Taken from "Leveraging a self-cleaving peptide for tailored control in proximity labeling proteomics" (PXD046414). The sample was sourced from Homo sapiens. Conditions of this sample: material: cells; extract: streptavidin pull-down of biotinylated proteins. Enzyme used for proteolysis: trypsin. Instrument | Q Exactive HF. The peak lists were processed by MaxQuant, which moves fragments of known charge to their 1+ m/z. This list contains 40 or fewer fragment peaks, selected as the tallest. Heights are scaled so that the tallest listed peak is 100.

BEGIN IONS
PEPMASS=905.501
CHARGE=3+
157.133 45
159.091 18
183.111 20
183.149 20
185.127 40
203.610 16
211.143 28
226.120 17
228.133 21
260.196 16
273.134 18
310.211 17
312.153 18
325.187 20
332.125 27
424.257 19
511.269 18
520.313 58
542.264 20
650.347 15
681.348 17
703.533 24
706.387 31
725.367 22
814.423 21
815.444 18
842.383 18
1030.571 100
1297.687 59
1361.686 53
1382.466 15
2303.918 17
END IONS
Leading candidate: ALATEVTAGLLSLLPSM[Oxidation]PLNWPYLK
ID confidence: high
Modifications: oxidation on M17
Calculated mass: 2713.4765 Da
Matched intensity: 69%
Backbone bonds with an ion: 7 of 24
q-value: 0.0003
Organism: Homo sapiens
Precursor neutral mass: 2713.481 Da
Annotated peaks:
a2 157.133
immonium W 159.091
internal LP-CO 183.149
b2 185.127
internal LP 211.143
internal LN 228.133
y2 260.196
internal PLN 325.187
internal PSM[Oxidation] 332.125
y4 520.313
internal PSM[Oxidation]PL 542.264
y11(2+) 681.348
y5 706.387
b9 814.423
y8 1030.571
y11-CH4SO 1297.687
y11 1361.686